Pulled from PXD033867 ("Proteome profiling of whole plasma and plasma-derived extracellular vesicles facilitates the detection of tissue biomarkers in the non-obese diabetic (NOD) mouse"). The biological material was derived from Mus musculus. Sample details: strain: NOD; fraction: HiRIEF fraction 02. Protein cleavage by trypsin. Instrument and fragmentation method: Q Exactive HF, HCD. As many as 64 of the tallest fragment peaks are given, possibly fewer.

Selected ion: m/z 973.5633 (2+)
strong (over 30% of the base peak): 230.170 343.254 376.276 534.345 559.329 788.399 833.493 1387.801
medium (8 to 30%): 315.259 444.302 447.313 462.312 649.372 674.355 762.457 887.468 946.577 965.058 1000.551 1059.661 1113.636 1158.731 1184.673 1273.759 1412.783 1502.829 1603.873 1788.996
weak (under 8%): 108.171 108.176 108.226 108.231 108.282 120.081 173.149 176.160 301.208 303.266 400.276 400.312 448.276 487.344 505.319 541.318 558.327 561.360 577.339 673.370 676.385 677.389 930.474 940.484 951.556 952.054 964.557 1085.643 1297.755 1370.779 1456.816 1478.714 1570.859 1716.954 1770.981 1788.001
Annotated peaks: 376.276 y1 +K[TMT6plex], 447.313 y2 +A, 534.345 y3 +S, 649.372 y4 +D, 762.457 y5 +I, 833.493 y6 +A, 946.577 y7 +I, 1059.661 y8 +L, 1158.731 y9 +V, 1273.759 y10 +D, 1387.801 y11 +N, 1502.829 y12 +D, 1603.873 y13 +T, 343.254 b1 +[TMT6plex]-I, 444.302 b2 +T, 559.329 b3 +D, 673.370 b4 +N, 788.399 b5 +D, 887.468 b6 +V, 1000.551 b7 +L, 1113.636 b8 +I, 1184.673 b9 +A, 1297.755 b10 +I, 1412.783 b11 +D, 1570.859 b13 +SA, 1370.779 y11-NH3, 541.318 b3-H2O, 315.259 a1, 1085.643 a8, 964.557 precursor-H2O++, 965.058 precursor-NH3++, 230.170 cleaved tag
Likeliest peptide: [TMT6plex]-ITDNDVLIAIDSAK[TMT6plex]
Conf.: 0.99
Molecular formula: C80[13C]8H150N18[15N]2O28
Monoisotopic mass: 1945.1138 Da
Source protein: Apolipoprotein B-100 (Apob, E9Q414)
Species: Mus musculus
Measured neutral mass: 1945.112 Da